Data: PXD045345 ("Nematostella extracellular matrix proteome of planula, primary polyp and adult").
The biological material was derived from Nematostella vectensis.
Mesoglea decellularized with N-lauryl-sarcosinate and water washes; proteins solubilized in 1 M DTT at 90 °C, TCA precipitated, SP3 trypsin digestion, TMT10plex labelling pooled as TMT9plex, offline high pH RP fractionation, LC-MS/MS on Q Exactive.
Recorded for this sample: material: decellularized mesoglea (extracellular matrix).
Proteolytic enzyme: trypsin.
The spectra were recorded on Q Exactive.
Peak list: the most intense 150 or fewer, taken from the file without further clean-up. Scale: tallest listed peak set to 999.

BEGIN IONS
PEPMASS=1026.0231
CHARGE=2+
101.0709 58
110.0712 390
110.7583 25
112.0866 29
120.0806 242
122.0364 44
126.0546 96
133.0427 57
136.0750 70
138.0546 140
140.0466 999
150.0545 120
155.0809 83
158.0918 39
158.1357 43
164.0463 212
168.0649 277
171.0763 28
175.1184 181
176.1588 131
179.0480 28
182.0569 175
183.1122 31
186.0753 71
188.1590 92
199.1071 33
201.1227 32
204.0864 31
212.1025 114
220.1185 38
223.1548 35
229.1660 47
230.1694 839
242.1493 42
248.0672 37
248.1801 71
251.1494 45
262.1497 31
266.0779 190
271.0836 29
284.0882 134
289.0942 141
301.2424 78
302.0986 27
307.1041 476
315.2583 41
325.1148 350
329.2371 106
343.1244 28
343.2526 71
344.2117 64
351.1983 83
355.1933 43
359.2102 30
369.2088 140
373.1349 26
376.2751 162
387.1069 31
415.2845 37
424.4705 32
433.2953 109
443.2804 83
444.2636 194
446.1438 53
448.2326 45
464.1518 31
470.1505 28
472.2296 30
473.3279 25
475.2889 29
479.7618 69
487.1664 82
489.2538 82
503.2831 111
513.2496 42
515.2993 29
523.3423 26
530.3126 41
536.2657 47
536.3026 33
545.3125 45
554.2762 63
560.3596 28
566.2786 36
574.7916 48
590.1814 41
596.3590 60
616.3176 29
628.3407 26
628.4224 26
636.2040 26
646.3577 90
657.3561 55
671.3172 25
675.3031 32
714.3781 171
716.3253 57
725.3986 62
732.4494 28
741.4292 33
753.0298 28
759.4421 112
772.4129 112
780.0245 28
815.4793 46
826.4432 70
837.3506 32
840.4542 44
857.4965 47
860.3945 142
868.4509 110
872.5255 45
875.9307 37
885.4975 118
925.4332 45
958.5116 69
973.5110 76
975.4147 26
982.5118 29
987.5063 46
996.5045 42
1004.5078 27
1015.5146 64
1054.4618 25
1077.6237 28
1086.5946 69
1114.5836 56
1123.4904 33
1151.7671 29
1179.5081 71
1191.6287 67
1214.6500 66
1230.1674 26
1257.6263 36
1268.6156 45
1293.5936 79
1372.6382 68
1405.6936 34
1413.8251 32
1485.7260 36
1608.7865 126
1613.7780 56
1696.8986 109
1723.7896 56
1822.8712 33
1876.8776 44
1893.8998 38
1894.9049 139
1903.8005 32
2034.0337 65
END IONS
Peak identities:
- 101.07: imm Q
- 112.09: imm R-NH3
- 120.08: imm F
- 158.09: y1-NH3+
- 175.12: y1+
- 230.17: intact tag
- 301.24: a1+
- 329.24: b1+
- 444.26: b2+
- 472.23: y3-NH3+
- 489.25: y3+
- 545.31: b3+
- 646.36: b4+
- 741.43: b5-H2O+
- 759.44: b5+
- 860.39: y6+
- 872.53: b6+
- 975.41: y7+
- 1179.51: y9+
Leading candidate: (+229.16)-VDTTLLGFDQNEWQR
ID confidence: 90%
Mods: a TMT 6/10/11-plex tag on the N-terminus
Elemental formula: C88[13C]4H140N23[15N]O29
Bonds covered: 10 of 14
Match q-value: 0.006
Precursor neutral mass: 2050.032 Da